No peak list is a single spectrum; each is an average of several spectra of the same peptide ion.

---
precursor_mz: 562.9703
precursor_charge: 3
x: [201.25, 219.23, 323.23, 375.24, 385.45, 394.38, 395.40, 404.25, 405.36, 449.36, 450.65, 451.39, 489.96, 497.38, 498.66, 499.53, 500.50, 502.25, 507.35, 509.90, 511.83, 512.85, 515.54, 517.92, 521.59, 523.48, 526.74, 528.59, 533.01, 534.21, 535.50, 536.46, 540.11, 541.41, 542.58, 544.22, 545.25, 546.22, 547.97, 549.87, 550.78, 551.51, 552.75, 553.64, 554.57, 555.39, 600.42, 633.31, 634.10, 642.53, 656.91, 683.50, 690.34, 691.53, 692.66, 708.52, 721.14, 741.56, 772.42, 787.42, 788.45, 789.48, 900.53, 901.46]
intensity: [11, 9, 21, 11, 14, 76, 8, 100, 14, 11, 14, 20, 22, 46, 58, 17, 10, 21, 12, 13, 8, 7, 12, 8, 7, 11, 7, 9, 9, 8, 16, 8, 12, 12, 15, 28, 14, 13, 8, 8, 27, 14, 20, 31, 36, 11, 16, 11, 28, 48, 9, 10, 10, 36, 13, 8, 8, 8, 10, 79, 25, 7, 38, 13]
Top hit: [iTRAQ8plex]-VPVGDQPSDIEAR
Estimated confidence: firm
Calculated mass: 1685.8891 Da
Bonds covered: 6 of 12
Marked peaks: y3 at 375.24 | y6 at 690.34 | y7 at 787.42 | y7^2 at 394.38 | y10^2 at 544.22 | y12^2 at 642.53 | b1 at 404.25 | b5 at 772.42 | b6 at 900.53 | b10^2 at 656.91 | b3 or b9^2 at 600.42 | b1 M+1 at 405.36 | y7 M+1 at 788.45 | b6 M+1 at 901.46

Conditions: The sample derives from Arabidopsis thaliana. Peptides were fragmented with CID. Expect fragment mass errors of up to 0.5 m/z.